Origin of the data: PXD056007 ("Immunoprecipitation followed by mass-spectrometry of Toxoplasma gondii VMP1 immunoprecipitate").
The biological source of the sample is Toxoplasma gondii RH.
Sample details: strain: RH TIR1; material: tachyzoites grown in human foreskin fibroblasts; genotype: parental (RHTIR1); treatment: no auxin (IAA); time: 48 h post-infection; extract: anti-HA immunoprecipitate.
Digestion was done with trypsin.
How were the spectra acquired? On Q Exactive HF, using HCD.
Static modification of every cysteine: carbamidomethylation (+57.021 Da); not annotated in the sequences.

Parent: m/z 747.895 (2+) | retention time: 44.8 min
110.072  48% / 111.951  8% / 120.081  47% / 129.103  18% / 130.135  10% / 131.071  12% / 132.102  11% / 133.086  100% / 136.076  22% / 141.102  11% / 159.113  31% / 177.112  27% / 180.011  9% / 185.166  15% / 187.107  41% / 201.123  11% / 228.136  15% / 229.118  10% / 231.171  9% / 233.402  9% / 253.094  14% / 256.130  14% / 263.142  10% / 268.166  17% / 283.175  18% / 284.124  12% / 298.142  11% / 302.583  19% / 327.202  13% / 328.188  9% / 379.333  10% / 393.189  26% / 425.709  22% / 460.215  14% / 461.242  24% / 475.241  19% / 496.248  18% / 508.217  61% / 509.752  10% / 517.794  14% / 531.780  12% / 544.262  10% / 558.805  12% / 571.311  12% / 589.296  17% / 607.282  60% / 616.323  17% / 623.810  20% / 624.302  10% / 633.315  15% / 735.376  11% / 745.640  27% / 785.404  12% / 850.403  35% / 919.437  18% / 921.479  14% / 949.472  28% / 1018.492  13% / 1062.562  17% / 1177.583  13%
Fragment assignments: [(132.102, "y1+ +L"), (231.171, "y2+ +V"), (256.130, "b3+ +[+27.9949]-GAV"), (393.189, "b4+ +H"), (508.217, "b5+ +D"), (607.282, "b6+ +V"), (735.376, "b7+ +K"), (850.403, "b8+ +D"), (425.709, "b8++"), (949.472, "b9+ +V"), (475.241, "b9++"), (1062.562, "b10+ +L"), (531.780, "b10++"), (1177.583, "b11+ +D"), (589.296, "b11++"), (623.810, "b12-H2O++"), (624.302, "b12-NH3++"), (228.136, "a3+"), (921.479, "a9+"), (328.188, "internal DVL"), (110.072, "H immonium")]
Best hit: [+27.9949]-GAVHDVKDVLDSVL
Estimated confidence: 0.80
Not ruled out: none
Measured neutral mass: 1493.775 Da